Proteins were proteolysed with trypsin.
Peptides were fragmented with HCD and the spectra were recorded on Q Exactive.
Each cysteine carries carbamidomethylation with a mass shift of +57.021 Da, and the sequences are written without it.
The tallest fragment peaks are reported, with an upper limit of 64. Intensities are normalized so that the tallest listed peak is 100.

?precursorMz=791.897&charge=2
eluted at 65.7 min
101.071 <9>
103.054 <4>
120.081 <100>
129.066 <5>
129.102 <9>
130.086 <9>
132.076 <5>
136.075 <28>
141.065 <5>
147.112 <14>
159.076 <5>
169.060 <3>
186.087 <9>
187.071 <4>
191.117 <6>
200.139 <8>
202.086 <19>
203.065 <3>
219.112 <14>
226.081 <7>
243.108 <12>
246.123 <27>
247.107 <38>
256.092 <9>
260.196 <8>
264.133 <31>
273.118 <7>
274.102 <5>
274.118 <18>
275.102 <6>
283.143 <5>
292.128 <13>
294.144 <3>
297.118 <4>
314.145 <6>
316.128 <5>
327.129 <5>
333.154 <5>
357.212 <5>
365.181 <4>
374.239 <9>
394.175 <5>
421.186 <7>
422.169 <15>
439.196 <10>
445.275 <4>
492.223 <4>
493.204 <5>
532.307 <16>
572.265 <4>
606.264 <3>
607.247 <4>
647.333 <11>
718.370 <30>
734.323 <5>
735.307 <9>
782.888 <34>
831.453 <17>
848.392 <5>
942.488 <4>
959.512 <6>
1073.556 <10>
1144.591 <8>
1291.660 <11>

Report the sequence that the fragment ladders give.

Since the precursor at m/z 791.897 has charge 2+, its neutral mass is 1581.779 Da.

We read the y series from the C-terminus, starting from water plus a proton (19.018):
y1 147.112: +128.094 = K
y2 260.196: +113.084 = L/I
y3 374.239: +114.043 = N
y4 445.275: +71.036 = A
y5 532.307: +87.032 = S
y6 647.333: +115.026 = D
y7 718.370: +71.037 = A
y8 831.453: +113.083 = L/I
y9 959.512: +128.059 = Q
y10 1073.556: +114.044 = N
y11 1144.591: +71.035 = A
y12 1291.660: +147.069 = F
Gap from the last y ion to MH+: 291.13 = a gap that may be Q + Y (this step gives no order)

Here is the b series, read from the N-terminus and starting from a proton (1.007):
b2 292.128: +291.121 = a gap that may be Q + Y (this step gives no order)
b3 439.196: +147.068 = F

So far the sequence reads <291.121>FANQLADSANLK, with masses in place of the unread parts. L stands for leucine or isoleucine, which have the same mass.

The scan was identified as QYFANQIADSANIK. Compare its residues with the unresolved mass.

QY weighs 291.122, for the gap of 291.121.
The whole peptide comes to 1581.779 Da, against 1581.779 measured.

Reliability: 99%
Explained peaks:
m/z 120.081: immonium F
m/z 782.888: precursor-H2O++
m/z 264.133: a2+
m/z 718.370: y7+
m/z 136.075: immonium Y
m/z 274.118: b2-H2O+
m/z 831.453: y8+
m/z 532.307: y5+
m/z 422.169: b3-NH3+
m/z 147.112: y1+
m/z 219.112: internal-FA
m/z 292.128: b2+
m/z 243.108: internal-NQ
m/z 647.333: y6+
m/z 1291.660: y12+
m/z 439.196: b3+
m/z 1073.556: y10+
m/z 101.071: a1+
m/z 735.307: b6-NH3+
m/z 130.086: y1-NH3+
m/z 129.102: y1-H2O+
m/z 256.092: internal-ADS-H2O
m/z 186.087: internal-AN
m/z 374.239: y3+
m/z 1144.591: y11+
m/z 260.196: y2+
m/z 421.186: b3-H2O+
m/z 273.118: internal-SAN
m/z 959.512: y9+
m/z 191.117: internal-FA-CO
m/z 275.102: b2-NH3+
m/z 314.145: internal-ANQ
m/z 141.065: internal-SA-H2O
m/z 333.154: internal-FAN
m/z 357.212: y3-NH3+
m/z 274.102: internal-ADS
m/z 848.392: b7-NH3+
m/z 159.076: internal-SA
m/z 734.323: b6-H2O+
m/z 493.204: b4-NH3+
m/z 445.275: y4+
m/z 492.223: b4-H2O+
m/z 187.071: internal-AD
m/z 942.488: y9-NH3+
m/z 607.247: b5-NH3+
m/z 606.264: b5-H2O+
m/z 203.065: internal-DS